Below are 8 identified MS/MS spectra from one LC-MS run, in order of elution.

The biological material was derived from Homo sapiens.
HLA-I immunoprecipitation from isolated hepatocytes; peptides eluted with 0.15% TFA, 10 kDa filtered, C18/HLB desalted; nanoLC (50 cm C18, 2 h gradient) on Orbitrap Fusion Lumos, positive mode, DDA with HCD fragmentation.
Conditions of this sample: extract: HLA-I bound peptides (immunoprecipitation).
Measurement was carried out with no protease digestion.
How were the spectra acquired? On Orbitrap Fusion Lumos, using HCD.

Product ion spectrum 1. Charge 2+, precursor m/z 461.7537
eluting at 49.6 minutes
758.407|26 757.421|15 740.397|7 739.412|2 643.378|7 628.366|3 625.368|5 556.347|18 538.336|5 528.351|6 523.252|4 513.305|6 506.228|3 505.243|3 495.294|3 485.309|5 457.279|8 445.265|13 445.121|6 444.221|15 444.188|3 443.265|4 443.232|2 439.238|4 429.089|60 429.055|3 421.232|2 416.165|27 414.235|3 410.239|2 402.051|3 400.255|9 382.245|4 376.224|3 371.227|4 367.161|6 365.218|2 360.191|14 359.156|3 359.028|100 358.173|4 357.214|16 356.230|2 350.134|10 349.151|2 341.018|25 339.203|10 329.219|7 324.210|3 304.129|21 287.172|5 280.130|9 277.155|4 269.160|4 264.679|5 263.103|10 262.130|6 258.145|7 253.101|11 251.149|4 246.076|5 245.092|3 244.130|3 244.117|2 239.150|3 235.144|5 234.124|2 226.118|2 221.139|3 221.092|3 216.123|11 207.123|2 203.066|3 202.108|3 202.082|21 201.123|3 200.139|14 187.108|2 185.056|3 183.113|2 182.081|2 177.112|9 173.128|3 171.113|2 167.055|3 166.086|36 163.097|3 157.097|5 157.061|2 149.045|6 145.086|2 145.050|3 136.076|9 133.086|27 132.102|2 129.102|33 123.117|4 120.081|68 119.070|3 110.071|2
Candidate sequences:
1) AKSIGVSNF (0.99)
Error: +0.9 ppm
What each peak is: 120.081 immonium F, 166.086 y1, 556.347 b6, 357.214 int(SIGV), 757.421 b8, 200.139 b2, 350.134 y3-NH3, 263.103 y2-NH3, 400.255 b4, 280.130 y2, 457.279 b5, 258.145 int(SIG), 740.397 b8-NH3, 329.219 int(KSI), 643.378 b7, 528.351 a6, 367.161 y3, 287.172 b3, 625.368 b7-H2O, 538.336 b6-H2O, 382.245 b4-H2O, 523.252 y5, 358.173 int(GVSN), 269.160 b3-H2O, 244.130 int(GVS), 505.243 y5-H2O, 506.228 y5-NH3, 226.118 int(GVS-H2O), 183.113 b2-NH3, 739.412 b8-H2O, 349.151 y3-H2O

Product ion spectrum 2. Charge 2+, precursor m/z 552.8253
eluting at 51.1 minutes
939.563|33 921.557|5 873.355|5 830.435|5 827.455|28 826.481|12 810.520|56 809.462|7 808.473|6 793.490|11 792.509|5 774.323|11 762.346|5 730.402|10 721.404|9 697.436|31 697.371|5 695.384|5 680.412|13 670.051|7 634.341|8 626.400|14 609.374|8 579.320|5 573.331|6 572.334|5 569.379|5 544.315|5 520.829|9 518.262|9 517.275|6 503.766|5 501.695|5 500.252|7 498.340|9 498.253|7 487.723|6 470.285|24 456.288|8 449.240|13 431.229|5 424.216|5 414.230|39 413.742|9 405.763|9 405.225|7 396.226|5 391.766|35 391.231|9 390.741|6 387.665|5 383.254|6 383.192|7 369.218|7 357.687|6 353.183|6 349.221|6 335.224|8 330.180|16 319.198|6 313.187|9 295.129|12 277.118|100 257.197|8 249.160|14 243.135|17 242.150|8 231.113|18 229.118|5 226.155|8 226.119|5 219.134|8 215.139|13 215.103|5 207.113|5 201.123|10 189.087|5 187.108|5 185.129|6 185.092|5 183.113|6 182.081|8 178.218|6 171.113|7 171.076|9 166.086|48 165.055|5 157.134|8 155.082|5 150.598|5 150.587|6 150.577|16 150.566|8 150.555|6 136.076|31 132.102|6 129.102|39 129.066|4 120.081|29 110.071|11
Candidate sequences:
1) KKQLQAIEF (0.99)
Error: +1.9 ppm; Species: Homo sapiens
What each peak is: 277.118 y2-H2O, 810.520 b7, 166.086 y1, 939.563 b8, 697.436 b6, 120.081 immonium F, 470.285 b8 2+, 626.400 b5, 680.412 b6-NH3, 295.129 y2, 793.490 b7-NH3, 498.340 b4, 313.187 int(LQA), 405.763 b7 2+, 257.197 b2, 609.374 b5-NH3, 349.221 b6 2+, 792.509 b7-H2O, 921.557 b8-H2O, 544.315 prec-NH3 2+, 830.435 y7-H2O

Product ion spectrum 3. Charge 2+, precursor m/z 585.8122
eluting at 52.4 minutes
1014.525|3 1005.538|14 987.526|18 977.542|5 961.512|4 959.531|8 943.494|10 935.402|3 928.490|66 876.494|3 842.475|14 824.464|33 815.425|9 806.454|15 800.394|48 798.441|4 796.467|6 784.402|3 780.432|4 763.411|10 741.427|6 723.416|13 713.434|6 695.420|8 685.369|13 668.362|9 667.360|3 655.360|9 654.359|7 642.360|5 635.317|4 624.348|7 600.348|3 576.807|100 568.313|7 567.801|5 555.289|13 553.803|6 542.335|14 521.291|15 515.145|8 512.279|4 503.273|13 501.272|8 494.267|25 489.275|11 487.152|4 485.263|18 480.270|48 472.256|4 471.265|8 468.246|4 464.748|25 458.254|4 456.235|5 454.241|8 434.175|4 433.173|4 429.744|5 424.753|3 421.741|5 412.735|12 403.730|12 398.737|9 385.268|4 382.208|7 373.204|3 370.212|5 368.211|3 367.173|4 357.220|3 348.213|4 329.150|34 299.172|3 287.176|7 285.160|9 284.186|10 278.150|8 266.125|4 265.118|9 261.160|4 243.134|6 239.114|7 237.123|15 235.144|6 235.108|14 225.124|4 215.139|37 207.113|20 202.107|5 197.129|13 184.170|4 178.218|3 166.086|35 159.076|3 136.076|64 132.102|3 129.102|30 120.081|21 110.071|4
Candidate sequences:
1) ELKDRVTYF (0.99)
Error: +1.5 ppm; Species: Homo sapiens
What each peak is: 576.807 prec-H2O 2+, 928.490 y7, 136.076 immonium Y, 800.394 y6, 215.139 a2, 166.086 y1, 329.150 y2, 824.464 b7-H2O, 464.748 y7 2+, 494.267 b8-H2O 2+, 120.081 immonium F, 987.526 b8-H2O, 237.123 int(TY-CO), 521.291 y8 2+, 842.475 b7, 1005.538 b8, 503.273 b8 2+, 723.416 b6-H2O, 685.369 y5, 412.735 b7-H2O 2+, 265.118 int(TY), 624.348 b5-H2O, 741.427 b6, 713.434 a6, 243.134 b2, 977.542 a8, 642.360 b5, 456.235 y7-NH3 2+, 421.741 b7 2+, 468.246 b4-H2O, 225.124 b2-H2O, 472.256 int(DRVT), 667.360 y5-H2O

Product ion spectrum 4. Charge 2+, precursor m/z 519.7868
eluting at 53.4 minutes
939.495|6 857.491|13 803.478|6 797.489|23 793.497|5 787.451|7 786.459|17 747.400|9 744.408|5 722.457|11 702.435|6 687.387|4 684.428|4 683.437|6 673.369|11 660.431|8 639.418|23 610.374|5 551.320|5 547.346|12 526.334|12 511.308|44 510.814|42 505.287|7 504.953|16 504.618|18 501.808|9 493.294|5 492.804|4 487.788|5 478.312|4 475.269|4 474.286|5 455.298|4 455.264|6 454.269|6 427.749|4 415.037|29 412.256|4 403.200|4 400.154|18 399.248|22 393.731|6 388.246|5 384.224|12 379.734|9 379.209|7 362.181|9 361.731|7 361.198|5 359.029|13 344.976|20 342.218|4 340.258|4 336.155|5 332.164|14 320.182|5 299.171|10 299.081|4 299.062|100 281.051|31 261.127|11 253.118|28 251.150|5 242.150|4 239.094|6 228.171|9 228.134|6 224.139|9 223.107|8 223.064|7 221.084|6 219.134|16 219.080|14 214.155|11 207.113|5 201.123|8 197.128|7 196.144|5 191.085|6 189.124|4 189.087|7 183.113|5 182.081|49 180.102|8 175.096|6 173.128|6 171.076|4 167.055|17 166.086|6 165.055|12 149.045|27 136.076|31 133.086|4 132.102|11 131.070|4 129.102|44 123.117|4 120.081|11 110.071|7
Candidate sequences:
1) VKNLALM[Oxidation]AY (0.99)
Error: +1.1 ppm; Species: Homo sapiens
What each peak is: 182.081 y1, 136.076 immonium Y, 253.118 y2, 639.418 b6, 400.154 y3, 786.459 b7, 857.491 b8, 526.334 b5, 722.457 b7-CH4SO, 747.400 y7-CH4SO, 228.171 b2, 393.731 b7 2+, 939.495 y8, 793.497 b8-CH4SO, 487.788 prec-CH4SO 2+, 336.155 y3-CH4SO, 455.298 b4, 342.218 b3

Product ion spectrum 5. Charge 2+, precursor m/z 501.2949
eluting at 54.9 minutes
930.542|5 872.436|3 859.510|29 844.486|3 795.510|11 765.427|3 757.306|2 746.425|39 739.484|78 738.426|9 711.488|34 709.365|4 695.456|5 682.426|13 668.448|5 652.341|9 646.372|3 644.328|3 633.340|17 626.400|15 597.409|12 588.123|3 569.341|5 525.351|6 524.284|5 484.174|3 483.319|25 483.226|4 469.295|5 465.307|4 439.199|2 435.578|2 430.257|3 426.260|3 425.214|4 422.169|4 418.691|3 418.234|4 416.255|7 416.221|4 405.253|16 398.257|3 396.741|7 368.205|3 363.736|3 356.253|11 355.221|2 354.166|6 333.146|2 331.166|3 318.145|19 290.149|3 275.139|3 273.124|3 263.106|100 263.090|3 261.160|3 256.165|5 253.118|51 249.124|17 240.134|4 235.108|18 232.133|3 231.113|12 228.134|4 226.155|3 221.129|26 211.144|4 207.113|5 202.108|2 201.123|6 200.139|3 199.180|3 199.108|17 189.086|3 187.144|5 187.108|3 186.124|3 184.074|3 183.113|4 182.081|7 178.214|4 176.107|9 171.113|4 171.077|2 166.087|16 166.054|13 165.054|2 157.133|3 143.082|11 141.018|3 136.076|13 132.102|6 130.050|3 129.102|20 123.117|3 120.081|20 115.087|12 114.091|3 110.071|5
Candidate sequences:
1) AAILRTLPM[Oxidation] (0.99)
Error: +1.3 ppm; Species: Homo sapiens
What each peak is: 263.106 y2, 739.484 b7, 746.425 y6, 711.488 a7, 859.510 y7, 199.108 y2-CH4SO, 633.340 y5, 626.400 b6, 166.054 y1, 682.426 y6-CH4SO, 115.087 a2, 795.510 y7-CH4SO, 143.082 b2, 525.351 b5, 256.165 b3, 569.341 y5-CH4SO, 469.295 prec-CH4SO 2+, 930.542 y8, 398.257 y7-CH4SO 2+, 430.257 y7 2+

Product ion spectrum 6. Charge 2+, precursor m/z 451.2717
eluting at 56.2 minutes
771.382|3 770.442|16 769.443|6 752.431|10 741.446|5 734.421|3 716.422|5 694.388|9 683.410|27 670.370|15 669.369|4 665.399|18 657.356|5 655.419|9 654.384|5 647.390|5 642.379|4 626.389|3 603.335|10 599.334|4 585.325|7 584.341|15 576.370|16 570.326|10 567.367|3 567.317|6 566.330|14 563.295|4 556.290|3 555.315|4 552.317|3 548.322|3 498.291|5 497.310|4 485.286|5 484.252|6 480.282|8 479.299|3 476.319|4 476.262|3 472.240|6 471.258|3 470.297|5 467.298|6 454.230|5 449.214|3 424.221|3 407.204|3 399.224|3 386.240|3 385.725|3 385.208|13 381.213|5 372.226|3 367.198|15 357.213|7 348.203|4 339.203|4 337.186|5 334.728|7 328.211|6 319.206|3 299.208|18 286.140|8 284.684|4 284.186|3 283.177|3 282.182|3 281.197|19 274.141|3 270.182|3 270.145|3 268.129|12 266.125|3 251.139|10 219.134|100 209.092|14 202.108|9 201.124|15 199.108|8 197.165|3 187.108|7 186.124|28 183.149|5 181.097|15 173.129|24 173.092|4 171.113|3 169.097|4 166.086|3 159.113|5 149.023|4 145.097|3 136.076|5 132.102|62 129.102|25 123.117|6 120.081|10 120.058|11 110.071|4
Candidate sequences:
1) GKLPTSVSL (0.99)
Error: +0.9 ppm; Species: Homo sapiens
What each peak is: 219.134 y2, 132.102 y1, 186.124 b2, 683.410 b7, 281.197 b3-H2O, 299.208 b3, 665.399 b7-H2O, 770.442 b8, 584.341 b6, 201.124 y2-H2O, 181.097 int(PT-H2O), 566.330 b6-H2O, 385.208 int(PTSV), 268.129 int(PTS-H2O), 603.335 y6, 752.431 b8-H2O, 655.419 a7, 199.108 int(PT), 480.282 b5-NH3, 286.140 int(PTS), 187.108 int(SV), 585.325 y6-H2O, 472.240 int(PTSVS), 567.317 b6-NH3, 159.113 int(SV-CO), 716.422 y7, 497.310 b5, 169.097 b2-NH3, 399.224 int(LPTS), 171.113 int(PT-CO), 385.725 b8 2+, 479.299 b5-H2O, 274.141 int(SVS), 282.182 b3-NH3

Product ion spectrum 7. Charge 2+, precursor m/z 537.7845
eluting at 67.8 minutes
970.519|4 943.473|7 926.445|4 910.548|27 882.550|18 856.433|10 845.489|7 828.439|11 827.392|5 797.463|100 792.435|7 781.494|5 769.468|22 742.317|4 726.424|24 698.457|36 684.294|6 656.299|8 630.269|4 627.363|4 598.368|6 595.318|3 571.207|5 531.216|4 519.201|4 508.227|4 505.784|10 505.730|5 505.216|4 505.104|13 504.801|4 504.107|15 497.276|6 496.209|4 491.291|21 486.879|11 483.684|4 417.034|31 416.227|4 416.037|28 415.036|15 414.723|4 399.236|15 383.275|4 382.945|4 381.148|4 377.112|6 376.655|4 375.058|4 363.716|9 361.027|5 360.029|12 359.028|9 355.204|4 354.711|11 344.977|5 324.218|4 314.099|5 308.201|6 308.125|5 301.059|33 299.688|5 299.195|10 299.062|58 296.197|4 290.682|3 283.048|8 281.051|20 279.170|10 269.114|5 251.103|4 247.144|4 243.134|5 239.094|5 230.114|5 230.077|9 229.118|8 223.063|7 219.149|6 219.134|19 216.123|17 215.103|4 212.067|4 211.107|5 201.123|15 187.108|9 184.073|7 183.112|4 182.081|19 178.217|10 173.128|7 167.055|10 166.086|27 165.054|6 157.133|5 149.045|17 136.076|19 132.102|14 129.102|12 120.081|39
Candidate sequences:
1) DNM[Oxidation]PRILSL (0.90)
Error: +0.5 ppm; Species: Homo sapiens
What each peak is: 698.457 y6, 219.134 y2, 201.123 y2-H2O, 132.102 y1, 828.439 a7, 856.433 b7, 505.784 prec-CH4SO 2+, 230.077 b2, 792.435 b7-CH4SO, 845.489 y7, 943.473 b8, 377.112 b3, 781.494 y7-CH4SO, 926.445 b8-NH3, 630.269 b5, 212.067 b2-H2O

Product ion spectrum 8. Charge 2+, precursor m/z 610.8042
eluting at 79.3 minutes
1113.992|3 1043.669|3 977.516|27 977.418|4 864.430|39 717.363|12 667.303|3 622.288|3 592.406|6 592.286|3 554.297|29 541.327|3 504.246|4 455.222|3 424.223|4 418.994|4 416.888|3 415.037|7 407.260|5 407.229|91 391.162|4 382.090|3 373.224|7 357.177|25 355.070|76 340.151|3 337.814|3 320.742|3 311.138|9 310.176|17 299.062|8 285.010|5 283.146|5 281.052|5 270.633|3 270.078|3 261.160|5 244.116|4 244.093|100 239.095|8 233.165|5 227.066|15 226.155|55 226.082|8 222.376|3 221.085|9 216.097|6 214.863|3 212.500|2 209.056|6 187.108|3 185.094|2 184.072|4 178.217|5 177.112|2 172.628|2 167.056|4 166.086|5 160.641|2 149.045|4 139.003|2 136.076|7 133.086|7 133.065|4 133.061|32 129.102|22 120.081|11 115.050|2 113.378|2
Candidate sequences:
1) DQIFYFPKY (0.99)
Error: +2.0 ppm; Species: Homo sapiens
What each peak is: 244.093 b2, 407.229 y3, 226.155 int(PK), 864.430 y6, 554.297 y4, 977.516 y7, 357.177 b3, 310.176 y2, 227.066 b2-NH3, 717.363 y5, 120.081 immonium F, 311.138 int(FY), 226.082 b2-H2O, 373.224 int(FPK), 136.076 immonium Y, 216.097 a2, 261.160 int(IF), 233.165 int(IF-CO), 283.146 int(FY-CO), 424.223 int(IFY), 504.246 b4, 340.151 b3-NH3, 667.303 b5